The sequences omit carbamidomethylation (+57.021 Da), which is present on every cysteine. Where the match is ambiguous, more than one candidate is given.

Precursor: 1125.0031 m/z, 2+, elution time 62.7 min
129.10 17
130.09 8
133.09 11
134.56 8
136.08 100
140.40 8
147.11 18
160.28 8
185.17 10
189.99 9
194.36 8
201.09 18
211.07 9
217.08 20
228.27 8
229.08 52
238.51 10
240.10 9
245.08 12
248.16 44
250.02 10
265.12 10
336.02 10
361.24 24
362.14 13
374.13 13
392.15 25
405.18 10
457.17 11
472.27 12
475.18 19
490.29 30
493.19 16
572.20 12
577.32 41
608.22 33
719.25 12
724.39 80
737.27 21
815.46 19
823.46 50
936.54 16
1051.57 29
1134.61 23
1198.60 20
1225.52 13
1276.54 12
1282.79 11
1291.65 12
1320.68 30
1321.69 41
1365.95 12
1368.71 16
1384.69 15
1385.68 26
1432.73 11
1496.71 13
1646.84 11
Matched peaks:
147.11  y1
248.16  y2
361.24  y3
490.29  y4
577.32  y5
724.39  y6
823.46  y7
936.54  y8
1051.57  y9
1198.60  y10
1384.69  y11
229.08  b2
392.15  b3
493.19  b4
608.22  b5
737.27  b6
129.10  y1-H2O
130.09  y1-NH3
472.27  y4-H2O
1134.61  y10-CH4SO
1320.68  y11-CH4SO
211.07  b2-H2O
374.13  b3-H2O
475.18  b4-H2O
719.25  b6-H2O
201.09  a2
217.08  internal-TD
245.08  internal-DE
265.12  internal-YT
136.08  imm(Y)
1321.69  y11-CH4SO isotope
Match: [+42.0106]-ADYTDEQWM[+15.9949]DIVFSELTK 85%; else something unlisted 15%
Molecular formula: C100H145N21O36S | Calculated monoisotopic mass: 2247.9882 Da | Error: +1.5 ppm | Intensity explained: 73% | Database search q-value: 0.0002 | Observed mass: 2247.992 Da

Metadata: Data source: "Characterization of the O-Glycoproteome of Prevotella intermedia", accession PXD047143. Source organism: Prevotella intermedia ATCC 25611 = DSM 20706. Sample details: strain: ATCC 25611. The peptides result from digestion with trypsin. What were the spectra measured on? Orbitrap Fusion Lumos.